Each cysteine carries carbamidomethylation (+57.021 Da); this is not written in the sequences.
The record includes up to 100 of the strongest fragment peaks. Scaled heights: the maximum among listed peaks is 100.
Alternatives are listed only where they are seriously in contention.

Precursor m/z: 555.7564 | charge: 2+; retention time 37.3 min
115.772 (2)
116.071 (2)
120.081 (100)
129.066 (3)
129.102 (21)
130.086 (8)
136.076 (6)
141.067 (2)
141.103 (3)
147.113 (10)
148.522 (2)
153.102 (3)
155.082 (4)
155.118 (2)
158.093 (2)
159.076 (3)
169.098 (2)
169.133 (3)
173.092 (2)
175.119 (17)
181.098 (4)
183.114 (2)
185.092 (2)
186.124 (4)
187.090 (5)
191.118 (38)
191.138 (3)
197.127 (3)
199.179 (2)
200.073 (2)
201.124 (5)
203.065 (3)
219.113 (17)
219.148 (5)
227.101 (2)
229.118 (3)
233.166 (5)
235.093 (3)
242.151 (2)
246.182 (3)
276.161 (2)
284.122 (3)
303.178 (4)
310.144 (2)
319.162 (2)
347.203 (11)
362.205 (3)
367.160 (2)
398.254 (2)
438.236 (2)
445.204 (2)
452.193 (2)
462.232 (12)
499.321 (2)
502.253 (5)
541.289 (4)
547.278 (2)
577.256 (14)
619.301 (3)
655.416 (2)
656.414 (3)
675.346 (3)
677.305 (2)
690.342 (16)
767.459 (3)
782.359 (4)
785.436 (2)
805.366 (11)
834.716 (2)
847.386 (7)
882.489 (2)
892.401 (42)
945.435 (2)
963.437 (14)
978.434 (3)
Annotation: 175.119 y1 +R; 276.161 y2 +T; 347.203 y3 +A; 462.232 y4 +D; 577.256 y5 +D; 690.342 y6 +L; 805.366 y7 +D; 892.401 y8 +S; 963.437 y9 +A; 219.113 b2 +FA; 158.093 y1-NH3; 445.204 y4-NH3; 945.435 y9-H2O; 191.118 a2; 141.067 internal-AS-H2O; 155.082 internal-AT-H2O; 159.076 internal-AS; 173.092 internal-AT; 201.124 internal-DL-CO; 203.065 internal-SD; 229.118 internal-DL; 120.081 imm(F)
Putative IDs:
  FASDLDDATR: very high, 99%
Mods: none | Formula: C46H71N13O19 | Precursor error: -0.6 ppm | Cleavages seen: 9 of 9 | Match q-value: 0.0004 | Protein: ATP synthase subunit alpha (atpA, Q1LHK8) | Protein positions: 409-418 | Protein's organism: Cupriavidus metallidurans | Measured neutral mass: 1109.498 Da | Peptide ends: one end was not made by the enzyme

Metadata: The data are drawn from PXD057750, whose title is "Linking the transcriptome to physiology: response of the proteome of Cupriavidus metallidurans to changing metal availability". Organism: Cupriavidus metallidurans CH34. Conditions of this sample: medium: Tris-buffered mineral salt medium with sodium gluconate. Digestion of the proteins employed trypsin. Spectra were acquired by HCD fragmentation; the instrument was Orbitrap Exploris 480.